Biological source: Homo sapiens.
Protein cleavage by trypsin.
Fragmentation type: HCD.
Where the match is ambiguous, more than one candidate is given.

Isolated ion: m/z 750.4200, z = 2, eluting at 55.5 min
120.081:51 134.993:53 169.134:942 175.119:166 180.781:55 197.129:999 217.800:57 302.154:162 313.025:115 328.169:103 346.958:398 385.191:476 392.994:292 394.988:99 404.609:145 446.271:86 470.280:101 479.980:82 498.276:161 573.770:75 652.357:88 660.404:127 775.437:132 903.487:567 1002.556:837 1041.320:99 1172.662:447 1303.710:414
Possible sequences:
1. PVMGIVQDTLTAVR: 99%
Formula: C65H114N18O20S
Calculated mass: 1498.8177 Da
Precursor error: +5.1 ppm
Explained intensity: 79%
Bond coverage: 9 of 13
Protein: DNA-directed RNA polymerase II subunit RPB1 (POLR2A, P24928)
Location: 533-546
Organism: Homo sapiens
Stretches of unproven order: P1-V2, T9-L10, T11-V13
Interpreted peaks: 197.129 (b2), 169.134 (a2), 1002.556 (y9), 903.487 (y8), 385.191 (b4), 1172.662 (y11), 1303.710 (y12), 175.119 (y1), 302.154 (int(MGI)), 498.276 (b5), 775.437 (y7), 660.404 (y6), 328.169 (b3), 470.280 (a5), 652.357 (y12++), 446.271 (y4)